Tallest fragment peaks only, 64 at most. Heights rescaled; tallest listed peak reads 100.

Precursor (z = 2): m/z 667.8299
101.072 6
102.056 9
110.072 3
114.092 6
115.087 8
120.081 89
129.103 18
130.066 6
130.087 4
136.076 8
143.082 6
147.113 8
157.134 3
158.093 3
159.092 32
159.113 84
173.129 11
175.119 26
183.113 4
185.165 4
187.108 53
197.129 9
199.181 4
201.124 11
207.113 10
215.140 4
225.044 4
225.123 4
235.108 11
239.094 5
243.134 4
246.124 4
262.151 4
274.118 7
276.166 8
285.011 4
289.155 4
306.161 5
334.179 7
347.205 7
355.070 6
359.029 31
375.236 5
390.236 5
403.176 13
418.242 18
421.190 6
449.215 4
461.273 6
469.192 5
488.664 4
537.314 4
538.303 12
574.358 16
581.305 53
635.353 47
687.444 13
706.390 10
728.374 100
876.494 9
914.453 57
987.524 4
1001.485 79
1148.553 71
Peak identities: 175.119 y1, 276.166 y2, 347.205 y3, 418.242 y4, 581.305 y5, 728.374 y6, 914.453 y7, 1001.485 y8, 1148.553 y9, 187.108 b2, 334.179 b3, 158.093 y1-NH3, 449.215 y7-NH3++, 159.113 a2, 115.087 int AA-CO, 143.082 int AA, 207.113 int FS-CO, 235.108 int FS, 246.124 int SW-CO, 274.118 int SW, 403.176 int FSW-H2O, 421.190 int FSW, 120.081 imm F, 136.076 imm Y, 159.092 imm W
Candidate peptides:
* SVFSWFYAATR | 0.99
Molecular formula: C65H87N15O16
Calculated monoisotopic mass: 1333.6455 Da
Bonds covered: 9 of 10
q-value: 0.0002
Observed mass: 1333.645 Da
Order not fixed by the main ion series: S1-V2

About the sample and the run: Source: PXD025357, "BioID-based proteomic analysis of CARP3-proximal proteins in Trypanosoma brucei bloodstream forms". The biological source of the sample is Trypanosoma brucei. Experimental condition: material: cells; time: bloodstream form. The protease used was trypsin. The instrument used was Q Exactive. These are deconvoluted peaks, so an ion of higher charge, the precursor included, can appear at its 1+ m/z.